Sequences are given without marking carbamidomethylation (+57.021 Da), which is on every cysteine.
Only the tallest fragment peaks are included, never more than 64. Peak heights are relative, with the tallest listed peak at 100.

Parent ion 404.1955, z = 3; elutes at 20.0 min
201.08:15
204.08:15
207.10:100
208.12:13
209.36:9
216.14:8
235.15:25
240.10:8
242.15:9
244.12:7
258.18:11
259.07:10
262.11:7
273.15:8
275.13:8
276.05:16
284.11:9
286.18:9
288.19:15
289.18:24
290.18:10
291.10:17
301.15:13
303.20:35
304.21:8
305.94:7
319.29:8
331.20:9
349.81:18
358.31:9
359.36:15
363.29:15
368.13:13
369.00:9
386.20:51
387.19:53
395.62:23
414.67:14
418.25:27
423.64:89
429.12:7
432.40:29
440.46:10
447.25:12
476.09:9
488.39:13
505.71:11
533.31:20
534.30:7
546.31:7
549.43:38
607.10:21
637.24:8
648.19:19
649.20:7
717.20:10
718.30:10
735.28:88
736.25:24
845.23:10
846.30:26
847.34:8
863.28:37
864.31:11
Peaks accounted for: y2 +RK = 303.20; y3 +D = 418.25; y4 +D = 533.31; y5 +D = 648.19; y6 +S = 735.28; y6++ = 368.13; y7 +Q = 863.28; y7++ = 432.40; y8++ +F = 505.71; y9++ +S = 549.43; b2 +IS = 201.08; y2-NH3 = 286.18; y6-NH3 = 718.30; b5-NH3 = 546.31; b5-H2O++ = 273.15; y4 iso1 = 534.30; y5 iso1 = 649.20; y6 iso1 = 736.25; y7 iso1 = 864.31
Best candidate: ISFQSDDDRK
Confidence in the match: high, 99%
Mods: none
Elemental formula: C50H79N15O20
Mass error: +1.7 ppm
Intensity explained: 34%
Backbone bonds with an ion: 8 of 9
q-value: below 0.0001
Source protein: Prephenate dehydrogenase (tyrA, P20692)
Protein's organism: Bacillus subtilis
Stretches of unproven order: R9-K10

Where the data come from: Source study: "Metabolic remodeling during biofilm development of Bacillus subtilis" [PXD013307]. Sample source (organism): Bacillus subtilis subsp. subtilis NCIB 3610 = ATCC 6051 = DSM 10. Conditions of this sample: strain: NCIB 3610; material: pellicle biofilm cells; time: 32 h. Protease used: trypsin. Fragmentation was done with HCD. Fragment tolerance: 0.5 m/z.